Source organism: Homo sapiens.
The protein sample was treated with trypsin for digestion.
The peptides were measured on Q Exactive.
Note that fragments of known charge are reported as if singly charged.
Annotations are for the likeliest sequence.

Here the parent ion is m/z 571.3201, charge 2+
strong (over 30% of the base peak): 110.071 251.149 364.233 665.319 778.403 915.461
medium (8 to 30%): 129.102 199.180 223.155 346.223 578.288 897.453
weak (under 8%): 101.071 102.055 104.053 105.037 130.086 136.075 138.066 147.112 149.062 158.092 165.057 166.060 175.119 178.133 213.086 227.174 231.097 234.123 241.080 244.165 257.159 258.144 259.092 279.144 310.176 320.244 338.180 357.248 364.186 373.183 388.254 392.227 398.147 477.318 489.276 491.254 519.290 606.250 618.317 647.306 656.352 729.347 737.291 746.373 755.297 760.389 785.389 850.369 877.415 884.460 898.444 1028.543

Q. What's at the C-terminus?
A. The residue is arginine (R).

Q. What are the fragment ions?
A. y(1) 175.12 | y(4) 491.25 | y(5) 578.29 | y(6) 665.32 | y(7) 778.40 | y(8) 915.46 | y(9) 1028.54 | b(2) 227.17 | b(3) 364.23 | b(4) 477.32 | y(1)-NH3 158.09 | y(3)-NH3 373.18 | y(6)-H2O 647.31 | y(7)-H2O 760.39 | y(8)-H2O 897.45 | b(3)-H2O 346.22 | a(2) 199.18 | int(IH-CO) 223.16 | int(IH) 251.15 | int(HLS) 338.18 | imm(Q) 101.07 | imm(H) 110.07

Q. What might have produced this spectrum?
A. LIHLSSTQSR
Assignment confidence: very strong

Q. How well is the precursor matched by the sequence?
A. m/z calculated: 571.3198. Resulting error: +0.5 ppm.

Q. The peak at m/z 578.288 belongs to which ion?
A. Peak at m/z 578.288, assigned y(5): the last 5 residues (STQSR), charge 1+.

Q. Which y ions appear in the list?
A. y1, y4, y5, y6, y7, y8 and y9.

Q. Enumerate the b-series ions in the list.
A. b2, b3 and b4.